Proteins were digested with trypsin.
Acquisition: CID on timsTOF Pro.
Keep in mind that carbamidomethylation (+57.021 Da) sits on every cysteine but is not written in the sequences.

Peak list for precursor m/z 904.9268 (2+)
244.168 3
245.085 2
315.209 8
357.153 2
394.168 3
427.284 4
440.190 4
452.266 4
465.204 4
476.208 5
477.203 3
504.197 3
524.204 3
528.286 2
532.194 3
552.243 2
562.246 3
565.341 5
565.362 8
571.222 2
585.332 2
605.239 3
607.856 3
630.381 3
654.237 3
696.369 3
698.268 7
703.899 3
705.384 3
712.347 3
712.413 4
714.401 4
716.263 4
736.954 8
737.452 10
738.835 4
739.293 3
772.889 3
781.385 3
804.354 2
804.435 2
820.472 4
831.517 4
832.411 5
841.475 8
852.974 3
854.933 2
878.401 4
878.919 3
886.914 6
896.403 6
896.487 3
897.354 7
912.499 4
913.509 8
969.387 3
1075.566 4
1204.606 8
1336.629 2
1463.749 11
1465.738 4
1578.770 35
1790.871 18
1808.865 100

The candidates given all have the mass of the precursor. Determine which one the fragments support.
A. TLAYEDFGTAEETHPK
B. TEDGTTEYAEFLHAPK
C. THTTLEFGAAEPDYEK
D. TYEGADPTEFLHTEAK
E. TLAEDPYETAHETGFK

Final answer: B, TEDGTTEYAEFLHAPK.

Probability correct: 0.99
Assigned peaks: 244.168 y2, 315.209 y3, 452.266 y4, 565.341 y5, 712.413 y6, 841.475 y7, 912.499 y8, 1075.566 y9, 1204.606 y10, 1463.749 y13, 1578.770 y14, 504.197 b5, 605.239 b6, 897.354 b8, 738.835 b13-H2O^2+, 896.403 p-NH3^2+, 465.204 int TEYA